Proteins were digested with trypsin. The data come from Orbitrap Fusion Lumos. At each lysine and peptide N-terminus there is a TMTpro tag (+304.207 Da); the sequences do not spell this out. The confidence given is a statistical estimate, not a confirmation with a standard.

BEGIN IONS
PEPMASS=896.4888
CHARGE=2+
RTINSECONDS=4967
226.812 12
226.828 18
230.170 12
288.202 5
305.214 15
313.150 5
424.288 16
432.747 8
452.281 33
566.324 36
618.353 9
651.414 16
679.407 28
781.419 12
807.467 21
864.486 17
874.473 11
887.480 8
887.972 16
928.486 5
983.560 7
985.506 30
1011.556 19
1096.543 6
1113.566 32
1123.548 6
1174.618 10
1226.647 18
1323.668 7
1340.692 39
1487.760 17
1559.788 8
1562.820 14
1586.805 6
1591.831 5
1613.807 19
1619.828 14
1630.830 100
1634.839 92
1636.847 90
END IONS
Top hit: FNIQGFYTQTLR 99%
Mods: only the fixed ones | Molecular formula: C77[13C]7H127N19[15N]2O22 | Error: -0.5 ppm | Explained intensity: 48% | Bonds covered: 8 of 11 | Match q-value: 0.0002
Fragment ions: 288.20 = y2+ | 305.21 = cleaved tag | 424.29 = a1+ | 452.28 = b1+ | 566.32 = b2+ | 618.35 = y5+ | 651.41 = a3+ | 679.41 = b3+ | 781.42 = y6+ | 807.47 = b4+ | 864.49 = b5+ | 887.48 = precursor-H2O++ | 887.97 = precursor-NH3++ | 928.49 = y7+ | 983.56 = a6+ | 985.51 = y8+ | 1011.56 = b6+ | 1096.54 = y9-NH3+ | 1113.57 = y9+ | 1174.62 = b7+ | 1226.65 = y10+ | 1323.67 = y11-NH3+ | 1340.69 = y11+